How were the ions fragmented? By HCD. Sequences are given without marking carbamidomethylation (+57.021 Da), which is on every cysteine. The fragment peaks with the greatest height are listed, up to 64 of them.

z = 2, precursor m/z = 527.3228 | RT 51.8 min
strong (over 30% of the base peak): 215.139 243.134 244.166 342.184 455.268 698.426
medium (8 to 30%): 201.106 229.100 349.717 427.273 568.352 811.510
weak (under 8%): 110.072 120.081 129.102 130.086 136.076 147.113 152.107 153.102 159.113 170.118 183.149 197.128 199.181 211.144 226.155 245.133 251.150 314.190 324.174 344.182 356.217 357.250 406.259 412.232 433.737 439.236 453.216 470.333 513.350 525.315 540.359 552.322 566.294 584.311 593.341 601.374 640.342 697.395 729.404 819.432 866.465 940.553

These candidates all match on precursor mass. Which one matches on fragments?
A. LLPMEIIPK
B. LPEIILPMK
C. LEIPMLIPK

Candidate C: LEIPMLIPK. Counting the matched b and y ions gives 8 for A, 4 for B and 14 for C.

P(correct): 99%
Identified fragments:
| m/z | ion |
|---|---|
| 147.113 | y1 +K |
| 244.166 | y2 +P |
| 357.250 | y3 +I |
| 470.333 | y4 +L |
| 601.374 | y5 +M |
| 698.426 | y6 +P |
| 349.717 | y6^2 |
| 811.510 | y7 +I |
| 406.259 | y7^2 |
| 940.553 | y8 +E |
| 243.134 | b2 +LE |
| 356.217 | b3 +I |
| 584.311 | b5 +PM |
| 697.395 | b6 +L |
| 129.102 | y1-H2O |
| 130.086 | y1-NH3 |
| 226.155 | y2-H2O |
| 215.139 | a2 |
| 183.149 | int. IP-CO |
| 201.106 | int. PM-CO |
| 211.144 | int. IP |
| 229.100 | int. PM |
| 245.133 | int. ML |
| 342.184 | int. IPM |
| 455.268 | int. IPML |
| 552.322 | int. PMLIP |